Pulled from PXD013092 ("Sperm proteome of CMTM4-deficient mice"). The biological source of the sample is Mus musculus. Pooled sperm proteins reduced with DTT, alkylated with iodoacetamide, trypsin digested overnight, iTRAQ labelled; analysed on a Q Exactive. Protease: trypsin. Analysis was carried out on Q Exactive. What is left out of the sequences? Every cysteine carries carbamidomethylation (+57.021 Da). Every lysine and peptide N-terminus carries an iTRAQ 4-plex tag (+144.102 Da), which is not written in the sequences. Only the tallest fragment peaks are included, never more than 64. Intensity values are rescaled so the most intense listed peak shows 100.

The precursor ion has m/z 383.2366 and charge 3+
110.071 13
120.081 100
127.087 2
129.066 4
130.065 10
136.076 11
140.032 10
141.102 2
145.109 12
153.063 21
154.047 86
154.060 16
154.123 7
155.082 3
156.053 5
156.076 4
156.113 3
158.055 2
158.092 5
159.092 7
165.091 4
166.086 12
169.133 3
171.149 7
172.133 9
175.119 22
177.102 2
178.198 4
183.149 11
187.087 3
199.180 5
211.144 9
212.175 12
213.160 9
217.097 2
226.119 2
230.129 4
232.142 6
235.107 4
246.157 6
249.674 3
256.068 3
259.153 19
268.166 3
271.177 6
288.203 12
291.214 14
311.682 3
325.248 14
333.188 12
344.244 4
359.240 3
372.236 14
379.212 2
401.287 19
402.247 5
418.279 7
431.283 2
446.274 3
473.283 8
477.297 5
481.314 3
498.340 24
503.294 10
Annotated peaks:
immonium F	120.081
whole tag	145.109
y1-NH3	158.092
y1	175.119
b1	232.142
y4++	249.674
y2-NH3	271.177
y2	288.203
b2	333.188
y3	401.287
a3	418.279
b3	446.274
y4-NH3	481.314
y4	498.340
b4	503.294
Match: STLGFPLIR 99%
PTMs: only the fixed ones
Calculated mass: 1146.6883 Da
Error: -0.3 ppm
Cleavages seen: 8 of 8
Measured neutral mass: 1146.688 Da